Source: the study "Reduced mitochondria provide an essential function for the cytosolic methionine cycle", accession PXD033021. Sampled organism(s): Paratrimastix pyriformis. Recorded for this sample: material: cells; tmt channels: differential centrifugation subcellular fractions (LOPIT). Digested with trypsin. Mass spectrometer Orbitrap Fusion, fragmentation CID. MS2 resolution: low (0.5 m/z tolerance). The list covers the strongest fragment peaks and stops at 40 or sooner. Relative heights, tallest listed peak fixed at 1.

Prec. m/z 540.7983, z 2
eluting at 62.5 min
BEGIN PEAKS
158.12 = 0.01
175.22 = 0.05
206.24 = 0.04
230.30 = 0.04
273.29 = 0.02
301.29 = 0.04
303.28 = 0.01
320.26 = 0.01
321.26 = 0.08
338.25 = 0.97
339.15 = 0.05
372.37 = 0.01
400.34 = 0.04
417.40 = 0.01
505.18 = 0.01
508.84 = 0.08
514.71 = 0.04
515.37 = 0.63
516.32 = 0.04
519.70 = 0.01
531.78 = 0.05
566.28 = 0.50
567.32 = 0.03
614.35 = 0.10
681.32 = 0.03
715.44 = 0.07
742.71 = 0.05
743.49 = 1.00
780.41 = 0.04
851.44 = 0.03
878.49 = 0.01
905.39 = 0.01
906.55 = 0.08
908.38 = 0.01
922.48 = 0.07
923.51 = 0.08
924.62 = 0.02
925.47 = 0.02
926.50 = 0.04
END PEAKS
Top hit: [TMT6plex]-AVDVEYR
Posterior probability: 99%
Other candidates: none
Modifications: a TMT 6/10/11-plex tag on the N-terminus
Theoretical neutral mass: 1079.5814 Da
Intensity explained: 85%
Protein match: Dolichyl-diphosphooligosaccharide--protein glycosyltransferase 48 kDa subunit (PAPYR_4005, A0ABQ8UM99)
Species: Paratrimastix pyriformis
Neutral mass: 1079.582 Da
Residues the ladder does not order: none
Peak annotations: y1 175.22; y2 338.25; y4 566.28; y5 681.32; y6 780.41; b1 301.29; b2 400.34; b3 515.37; b4 614.35; b5 743.49; b6 906.55; y2-18 320.26; y2-17 321.26; a1 273.29; a2 372.37; a5 715.44; parent-18^2+ 531.78; b3 isotope 516.32; y4 isotope 567.32